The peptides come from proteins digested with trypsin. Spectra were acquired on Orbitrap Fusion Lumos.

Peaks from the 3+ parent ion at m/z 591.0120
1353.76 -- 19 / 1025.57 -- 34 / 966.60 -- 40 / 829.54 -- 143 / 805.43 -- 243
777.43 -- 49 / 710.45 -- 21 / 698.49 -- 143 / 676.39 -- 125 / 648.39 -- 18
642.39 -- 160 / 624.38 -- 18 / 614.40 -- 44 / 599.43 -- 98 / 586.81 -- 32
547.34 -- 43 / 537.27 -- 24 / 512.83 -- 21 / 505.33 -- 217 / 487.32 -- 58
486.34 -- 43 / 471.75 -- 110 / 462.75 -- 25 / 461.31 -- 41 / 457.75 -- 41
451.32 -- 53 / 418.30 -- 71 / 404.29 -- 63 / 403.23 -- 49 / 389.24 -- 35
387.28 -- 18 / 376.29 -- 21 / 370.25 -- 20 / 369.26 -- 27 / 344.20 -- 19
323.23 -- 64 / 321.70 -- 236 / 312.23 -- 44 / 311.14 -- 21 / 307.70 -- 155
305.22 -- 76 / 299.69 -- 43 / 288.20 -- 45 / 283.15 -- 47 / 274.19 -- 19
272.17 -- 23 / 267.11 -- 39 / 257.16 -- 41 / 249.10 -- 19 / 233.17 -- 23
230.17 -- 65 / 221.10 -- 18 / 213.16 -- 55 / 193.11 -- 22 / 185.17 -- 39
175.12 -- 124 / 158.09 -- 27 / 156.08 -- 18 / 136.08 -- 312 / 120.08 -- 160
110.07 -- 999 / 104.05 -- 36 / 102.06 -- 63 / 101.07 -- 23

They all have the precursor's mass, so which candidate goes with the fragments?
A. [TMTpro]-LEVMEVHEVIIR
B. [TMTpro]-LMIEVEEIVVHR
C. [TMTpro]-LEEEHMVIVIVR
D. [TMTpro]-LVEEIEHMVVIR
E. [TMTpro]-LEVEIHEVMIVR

Option C.

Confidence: confident
Annotated peaks: immonium E 102.06, immonium M 104.05, immonium H 110.07, y1-NH3 158.09, y1 175.12, int. VI-CO 185.17, int. VI 213.16, int. EH-H2O 249.10, y2-NH3 257.16, int. EH 267.11, y2 274.19, cleaved tag 305.22, int. VIV 312.23, y3-H2O 369.26, y3-NH3 370.25, y3 387.28, b1 418.30, b5-H2O^2 462.75, b5^2 471.75, y4 486.34, b6^2 537.27, b2 547.34, b7^2 586.81, y5 599.43, a3 648.39, b3 676.39, y6 698.49, a4 777.43, b4 805.43, y7 829.54, y8 966.60